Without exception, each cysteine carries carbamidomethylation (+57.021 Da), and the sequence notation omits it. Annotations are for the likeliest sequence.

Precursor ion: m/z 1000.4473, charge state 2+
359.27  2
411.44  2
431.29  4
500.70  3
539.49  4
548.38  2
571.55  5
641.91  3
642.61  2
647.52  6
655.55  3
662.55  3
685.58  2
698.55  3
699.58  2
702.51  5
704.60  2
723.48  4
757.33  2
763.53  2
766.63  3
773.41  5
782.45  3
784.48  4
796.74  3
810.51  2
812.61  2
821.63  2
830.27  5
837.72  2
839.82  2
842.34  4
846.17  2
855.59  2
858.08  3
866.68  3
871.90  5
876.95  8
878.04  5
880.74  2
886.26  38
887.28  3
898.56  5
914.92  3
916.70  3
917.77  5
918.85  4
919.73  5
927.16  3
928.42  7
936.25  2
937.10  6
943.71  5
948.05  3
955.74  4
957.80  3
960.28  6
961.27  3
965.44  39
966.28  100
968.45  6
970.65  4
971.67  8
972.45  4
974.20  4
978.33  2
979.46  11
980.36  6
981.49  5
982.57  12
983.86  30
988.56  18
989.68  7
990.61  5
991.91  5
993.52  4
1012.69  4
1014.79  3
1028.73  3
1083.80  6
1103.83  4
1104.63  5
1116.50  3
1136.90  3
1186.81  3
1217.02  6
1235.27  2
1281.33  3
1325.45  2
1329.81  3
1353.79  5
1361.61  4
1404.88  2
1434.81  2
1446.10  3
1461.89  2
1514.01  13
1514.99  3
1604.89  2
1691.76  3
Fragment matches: y4 = 539.49, y5 +Y = 702.51, y8 +SGA = 917.77, y9 +A = 988.56, y10 +D = 1103.83, y11 +L = 1217.02, y13 +CH = 1514.01, y15++ +EK = 886.26, b3 +NDE = 359.27, b5 +KC = 647.52, b6 +H = 784.48, b8 +LD = 1012.69, b9 +A = 1083.80, b13 = 1461.89, y5-NH3 = 685.58, b6-H2O = 766.63, b7-NH3 = 880.74, y8 isotope = 918.85, y9 isotope = 989.68, y13 isotope = 1514.99
Candidates: {"NDEKCHLDASGAYTQYK": "99%"}
Mods: only the fixed ones
Precursor error: +2.9 ppm
Share of listed intensity explained: 23%
Bond coverage: 10 of 16
Observed mass: 1998.880 Da

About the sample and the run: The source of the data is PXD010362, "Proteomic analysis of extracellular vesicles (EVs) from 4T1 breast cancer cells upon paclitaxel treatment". Sample from Mus musculus. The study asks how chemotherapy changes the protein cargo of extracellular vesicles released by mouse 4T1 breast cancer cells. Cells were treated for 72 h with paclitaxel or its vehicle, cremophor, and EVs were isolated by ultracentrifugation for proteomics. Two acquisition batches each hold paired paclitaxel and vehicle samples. The sample: strain: 4T1; material: extracellular vesicles; treatment: paclitaxel; time: 72 h; medium: EV-depleted medium with 5% FBS. These spectra were measured on LTQ Orbitrap Elite. MS2 resolution: low (0.5 m/z tolerance).